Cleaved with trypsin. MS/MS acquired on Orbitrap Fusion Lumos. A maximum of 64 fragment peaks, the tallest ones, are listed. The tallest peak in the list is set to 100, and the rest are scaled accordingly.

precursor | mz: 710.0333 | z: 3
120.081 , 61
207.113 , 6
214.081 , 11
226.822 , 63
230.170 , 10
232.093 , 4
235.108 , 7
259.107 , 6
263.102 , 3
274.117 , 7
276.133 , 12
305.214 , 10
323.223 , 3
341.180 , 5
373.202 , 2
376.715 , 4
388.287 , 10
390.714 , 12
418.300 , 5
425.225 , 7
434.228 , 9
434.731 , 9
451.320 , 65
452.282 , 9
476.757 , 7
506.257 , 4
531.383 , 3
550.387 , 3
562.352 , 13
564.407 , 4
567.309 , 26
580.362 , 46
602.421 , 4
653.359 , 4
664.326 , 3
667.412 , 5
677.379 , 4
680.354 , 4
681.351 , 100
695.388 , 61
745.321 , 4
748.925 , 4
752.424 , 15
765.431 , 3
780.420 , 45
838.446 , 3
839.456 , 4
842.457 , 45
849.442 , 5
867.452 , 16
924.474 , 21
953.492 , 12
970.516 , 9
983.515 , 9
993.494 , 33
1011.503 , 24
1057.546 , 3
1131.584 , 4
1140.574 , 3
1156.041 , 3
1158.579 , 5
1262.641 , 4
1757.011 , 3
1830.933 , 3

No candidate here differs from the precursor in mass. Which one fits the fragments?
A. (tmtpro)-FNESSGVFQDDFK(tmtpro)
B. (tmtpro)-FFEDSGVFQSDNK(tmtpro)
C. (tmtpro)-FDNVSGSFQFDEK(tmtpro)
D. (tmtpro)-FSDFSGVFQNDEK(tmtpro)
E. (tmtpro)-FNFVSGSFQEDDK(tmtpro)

C, namely (tmtpro)-FDNVSGSFQFDEK(tmtpro).

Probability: 99%
Fragment assignments: 120.08 -> immonium F; 207.11 -> internal SF-CO; 214.08 -> internal SGS-H2O; 232.09 -> internal SGS; 235.11 -> internal SF; 263.10 -> internal FD; 276.13 -> internal FQ; 305.21 -> whole tag; 451.32 -> y1; 452.28 -> b1; 476.76 -> y5-H2O 2+; 562.35 -> y2-H2O; 567.31 -> b2; 580.36 -> y2; 653.36 -> a3; 664.33 -> b3-NH3; 677.38 -> y3-H2O; 681.35 -> b3; 695.39 -> y3; 752.42 -> a4; 780.42 -> b4; 839.46 -> a5; 842.46 -> y4; 849.44 -> b5-H2O; 867.45 -> b5; 924.47 -> b6; 953.49 -> y5-NH3; 970.52 -> y5; 983.52 -> a7; 993.49 -> b7-H2O; 1011.50 -> b7; 1158.58 -> b8